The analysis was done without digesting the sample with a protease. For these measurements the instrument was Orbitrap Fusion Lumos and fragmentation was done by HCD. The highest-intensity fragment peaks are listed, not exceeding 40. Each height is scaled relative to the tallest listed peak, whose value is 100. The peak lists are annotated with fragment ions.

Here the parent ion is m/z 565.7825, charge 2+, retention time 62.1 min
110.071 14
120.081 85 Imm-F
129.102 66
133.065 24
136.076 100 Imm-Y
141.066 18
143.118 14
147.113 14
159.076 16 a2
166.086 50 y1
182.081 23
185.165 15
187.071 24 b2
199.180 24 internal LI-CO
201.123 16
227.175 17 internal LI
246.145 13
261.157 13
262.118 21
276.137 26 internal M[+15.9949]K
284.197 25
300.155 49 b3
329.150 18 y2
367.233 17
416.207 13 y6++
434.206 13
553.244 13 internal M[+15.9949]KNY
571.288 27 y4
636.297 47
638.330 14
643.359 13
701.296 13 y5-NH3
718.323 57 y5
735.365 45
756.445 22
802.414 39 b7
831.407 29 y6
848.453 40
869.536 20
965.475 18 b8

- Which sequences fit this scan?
  ADLIM[+15.9949]KNYF
Assignment confidence: secure, 99%
Competing matches: none close

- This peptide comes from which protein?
  S1 RNA-binding domain-containing protein 1 (SRBD1, Q8N5C6), residues 609 to 617.

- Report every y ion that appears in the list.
  y1, y2, y4, y5 and y6.

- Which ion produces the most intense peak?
  m/z 136.076 is identified as Imm-Y, representing the immonium ion of tyrosine.